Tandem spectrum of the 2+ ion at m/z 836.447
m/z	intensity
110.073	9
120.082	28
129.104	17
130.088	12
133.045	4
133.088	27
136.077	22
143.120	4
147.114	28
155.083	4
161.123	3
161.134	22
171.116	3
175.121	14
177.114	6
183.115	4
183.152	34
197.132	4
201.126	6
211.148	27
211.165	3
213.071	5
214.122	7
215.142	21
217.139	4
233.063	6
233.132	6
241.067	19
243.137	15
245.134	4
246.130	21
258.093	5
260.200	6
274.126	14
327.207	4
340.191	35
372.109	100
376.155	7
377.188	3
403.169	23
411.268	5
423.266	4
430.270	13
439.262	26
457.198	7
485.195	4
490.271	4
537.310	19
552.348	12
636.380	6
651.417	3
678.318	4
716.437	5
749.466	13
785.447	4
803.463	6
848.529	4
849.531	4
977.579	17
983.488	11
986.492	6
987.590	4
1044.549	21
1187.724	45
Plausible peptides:
1) C(+39.99)PMLPLEVLVNYIK: likely, 75%
Observed mass: 1670.879 Da
Identified fragments:
b3: 372.109
y10: 1187.724
internal PLE: 340.191
y1: 147.114
internal PLEV: 439.262
imm Y: 136.077
y4: 537.310
b2: 241.067
y1-H2O: 129.104
y8: 977.579
y6: 749.466
internal PLEVL: 552.348
y1-NH3: 130.088
a4: 457.198
y2: 260.200
y5: 636.380
a2: 213.071
b4: 485.195
internal LVNY: 490.271
y3: 423.266
internal LVN: 327.207
y7: 848.529
internal VNY: 377.188
internal PLEVLV: 651.417

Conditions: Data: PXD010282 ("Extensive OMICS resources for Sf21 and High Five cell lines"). Species in the dataset: Spodoptera frugiperda and Trichoplusia ni. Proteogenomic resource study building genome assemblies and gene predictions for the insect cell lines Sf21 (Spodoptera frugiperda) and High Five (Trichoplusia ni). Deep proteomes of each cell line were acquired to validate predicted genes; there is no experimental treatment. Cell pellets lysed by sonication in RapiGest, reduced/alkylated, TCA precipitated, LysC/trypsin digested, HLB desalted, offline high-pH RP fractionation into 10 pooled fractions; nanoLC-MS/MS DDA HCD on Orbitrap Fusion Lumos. The sample: strain: Sf21; material: cells; extract: tryptic peptides, high pH reversed-phase prefractionated; method: MaxQuant Andromeda peak list, HCD FTMS. enzyme=trypsin. Note that fragments of known charge are reported as if singly charged.